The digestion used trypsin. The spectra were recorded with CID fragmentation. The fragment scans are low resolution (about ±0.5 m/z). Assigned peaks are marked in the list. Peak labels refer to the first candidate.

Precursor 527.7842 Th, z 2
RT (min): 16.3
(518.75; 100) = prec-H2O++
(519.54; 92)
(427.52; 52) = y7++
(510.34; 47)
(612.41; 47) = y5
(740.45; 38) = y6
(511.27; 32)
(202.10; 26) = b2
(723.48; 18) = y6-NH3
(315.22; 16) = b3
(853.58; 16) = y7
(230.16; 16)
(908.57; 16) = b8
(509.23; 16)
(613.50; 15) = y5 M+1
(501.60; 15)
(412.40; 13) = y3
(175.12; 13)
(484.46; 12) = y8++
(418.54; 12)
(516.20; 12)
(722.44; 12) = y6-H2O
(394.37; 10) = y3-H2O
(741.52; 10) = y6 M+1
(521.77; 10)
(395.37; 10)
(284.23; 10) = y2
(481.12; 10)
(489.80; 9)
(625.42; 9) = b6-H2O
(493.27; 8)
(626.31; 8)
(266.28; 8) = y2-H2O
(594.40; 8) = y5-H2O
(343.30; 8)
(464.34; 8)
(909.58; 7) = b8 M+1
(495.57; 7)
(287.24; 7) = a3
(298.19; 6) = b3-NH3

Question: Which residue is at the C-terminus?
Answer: Lysine [K].

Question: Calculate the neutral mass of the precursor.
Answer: Neutral mass = 2 × (m/z − 1.00728) = 1053.554 Da.

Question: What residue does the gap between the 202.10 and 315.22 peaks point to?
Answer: Spacing 113.12 -> leucine or isoleucine (L/I), residue mass 113.08.

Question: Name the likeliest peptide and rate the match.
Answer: SNLQTVQHK
Match confidence: almost certain

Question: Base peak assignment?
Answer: The ion at m/z 518.75 is prec-H2O++, corresponding to the whole peptide after loss of water.

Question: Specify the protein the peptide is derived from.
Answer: Long-chain specific acyl-CoA dehydrogenase, mitochondrial (CGI_10028471, K1RDF6), residues 359 to 367 (shared; other genes: 2).

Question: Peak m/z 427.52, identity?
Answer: The ion at m/z 427.52 is y7++, corresponding to the last 7 residues (LQTVQHK), charge 2+.

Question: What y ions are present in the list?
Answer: y2, y3, y5, y6, y7 and y8.